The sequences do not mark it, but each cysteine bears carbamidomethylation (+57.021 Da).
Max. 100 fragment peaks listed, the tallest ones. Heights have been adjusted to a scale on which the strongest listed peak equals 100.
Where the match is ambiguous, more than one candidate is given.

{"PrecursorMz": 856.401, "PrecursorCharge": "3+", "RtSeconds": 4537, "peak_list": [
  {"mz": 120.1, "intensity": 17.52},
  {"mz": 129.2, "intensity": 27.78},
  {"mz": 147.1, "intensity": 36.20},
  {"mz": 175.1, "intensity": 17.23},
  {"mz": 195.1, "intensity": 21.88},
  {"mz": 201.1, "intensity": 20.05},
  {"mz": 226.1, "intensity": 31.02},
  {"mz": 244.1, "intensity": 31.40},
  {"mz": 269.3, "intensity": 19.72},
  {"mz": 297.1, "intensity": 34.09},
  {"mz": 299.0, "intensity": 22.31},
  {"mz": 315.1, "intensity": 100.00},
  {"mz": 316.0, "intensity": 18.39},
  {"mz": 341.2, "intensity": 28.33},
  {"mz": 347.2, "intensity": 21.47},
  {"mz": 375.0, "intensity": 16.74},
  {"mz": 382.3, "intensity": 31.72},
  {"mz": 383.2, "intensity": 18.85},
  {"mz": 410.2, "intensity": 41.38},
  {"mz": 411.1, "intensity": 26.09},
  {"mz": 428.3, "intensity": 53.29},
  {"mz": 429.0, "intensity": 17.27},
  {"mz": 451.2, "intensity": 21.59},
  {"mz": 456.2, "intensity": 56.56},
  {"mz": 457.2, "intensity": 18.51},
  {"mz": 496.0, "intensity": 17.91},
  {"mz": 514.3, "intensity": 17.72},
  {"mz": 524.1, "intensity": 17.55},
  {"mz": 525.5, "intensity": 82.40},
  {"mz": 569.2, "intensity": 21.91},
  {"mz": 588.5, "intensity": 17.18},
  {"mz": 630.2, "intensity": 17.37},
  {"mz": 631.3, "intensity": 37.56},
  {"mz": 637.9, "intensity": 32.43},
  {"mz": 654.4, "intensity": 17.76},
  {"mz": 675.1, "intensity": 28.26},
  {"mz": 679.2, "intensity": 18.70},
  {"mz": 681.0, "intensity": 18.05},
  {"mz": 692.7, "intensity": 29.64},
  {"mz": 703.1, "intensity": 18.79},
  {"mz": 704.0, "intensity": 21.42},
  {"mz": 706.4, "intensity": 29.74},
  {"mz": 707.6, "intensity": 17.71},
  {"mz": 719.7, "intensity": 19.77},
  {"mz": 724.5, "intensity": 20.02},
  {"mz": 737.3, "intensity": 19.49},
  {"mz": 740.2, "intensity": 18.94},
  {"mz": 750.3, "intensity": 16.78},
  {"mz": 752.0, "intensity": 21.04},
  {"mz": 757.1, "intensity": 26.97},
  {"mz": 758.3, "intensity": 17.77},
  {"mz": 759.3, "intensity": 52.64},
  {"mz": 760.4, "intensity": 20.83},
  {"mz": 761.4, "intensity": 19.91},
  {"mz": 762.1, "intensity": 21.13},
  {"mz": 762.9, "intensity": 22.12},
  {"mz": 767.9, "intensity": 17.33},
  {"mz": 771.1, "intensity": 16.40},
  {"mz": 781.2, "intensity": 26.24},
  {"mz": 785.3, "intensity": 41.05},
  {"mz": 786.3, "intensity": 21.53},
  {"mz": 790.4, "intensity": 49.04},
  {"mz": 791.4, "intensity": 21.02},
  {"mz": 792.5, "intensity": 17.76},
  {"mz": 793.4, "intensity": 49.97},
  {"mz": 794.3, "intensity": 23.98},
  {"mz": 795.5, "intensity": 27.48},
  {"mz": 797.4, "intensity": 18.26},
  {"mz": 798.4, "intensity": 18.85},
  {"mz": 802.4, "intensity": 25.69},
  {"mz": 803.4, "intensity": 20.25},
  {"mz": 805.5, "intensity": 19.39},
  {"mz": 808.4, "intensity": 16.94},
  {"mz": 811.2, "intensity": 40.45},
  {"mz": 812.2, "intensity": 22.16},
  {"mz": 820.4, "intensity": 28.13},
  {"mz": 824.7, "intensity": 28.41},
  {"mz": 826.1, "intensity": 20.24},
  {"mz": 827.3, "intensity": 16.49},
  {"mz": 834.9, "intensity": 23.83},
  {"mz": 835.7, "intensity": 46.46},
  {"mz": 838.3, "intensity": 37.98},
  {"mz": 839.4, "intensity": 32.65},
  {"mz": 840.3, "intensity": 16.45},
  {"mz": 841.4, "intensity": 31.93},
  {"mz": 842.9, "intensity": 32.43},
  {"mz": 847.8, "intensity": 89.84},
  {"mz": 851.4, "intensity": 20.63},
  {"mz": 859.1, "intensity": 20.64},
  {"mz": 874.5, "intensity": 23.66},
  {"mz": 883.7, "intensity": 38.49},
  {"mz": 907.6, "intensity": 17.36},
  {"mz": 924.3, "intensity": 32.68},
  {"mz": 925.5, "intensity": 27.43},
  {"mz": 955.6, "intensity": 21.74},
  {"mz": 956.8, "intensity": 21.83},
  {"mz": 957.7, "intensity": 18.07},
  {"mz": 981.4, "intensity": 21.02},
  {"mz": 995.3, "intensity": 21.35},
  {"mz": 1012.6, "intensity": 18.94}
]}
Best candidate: ENALVQM(+15.99)ADGSQAQLAMSHLN(+0.98)GHK
Confidence: 0.98
Next best: none
Modifications: oxidation on M7 and deamidation on N21
Explained intensity: 33%
Backbone bonds with an ion: 15 of 23
Source protein: Polypyrimidine tract-binding protein 1 (Ptbp1, P17225)
Location: 399-422
Protein's organism: Mus musculus
Observed mass: 2566.181 Da
Fragment assignments: y_1 = 147.1 | b_2-H2O = 226.1 | b_2 = 244.1 | b_3-H2O = 297.1 | b_3 = 315.1 | y_3 = 341.2 | b_4-H2O = 410.2 | b_4 = 428.3 | y_4 = 456.2 | y_4+i = 457.2 | y_5 = 569.2 | y_12^2 = 654.4 | y_6 = 706.4 | y_14^2 = 762.1 | b_7-NH3 = 785.3 | b_7-NH3+i = 786.3 | y_15^2 = 790.4 | y_7 = 793.4 | y_7+i = 794.3 | b_7 = 802.4 | y_16^2 = 847.8 | y_17^2 = 883.7 | y_8 = 924.3

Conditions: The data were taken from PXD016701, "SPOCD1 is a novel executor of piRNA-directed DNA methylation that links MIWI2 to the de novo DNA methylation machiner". This sample is of Mus musculus origin. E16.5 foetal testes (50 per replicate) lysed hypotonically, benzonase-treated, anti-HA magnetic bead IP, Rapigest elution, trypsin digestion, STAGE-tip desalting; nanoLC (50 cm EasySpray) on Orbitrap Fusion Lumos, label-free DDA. Recorded for this sample: material: foetal testis; time: embryonic day 16.5; genotype: wild type; treatment: benzonase; extract: anti-HA immunoprecipitation. Enzymatic digestion was performed using trypsin. Mass spectrometer: Orbitrap Fusion Lumos. Fragmentation method: HCD. Fragment tolerance: 0.5 m/z.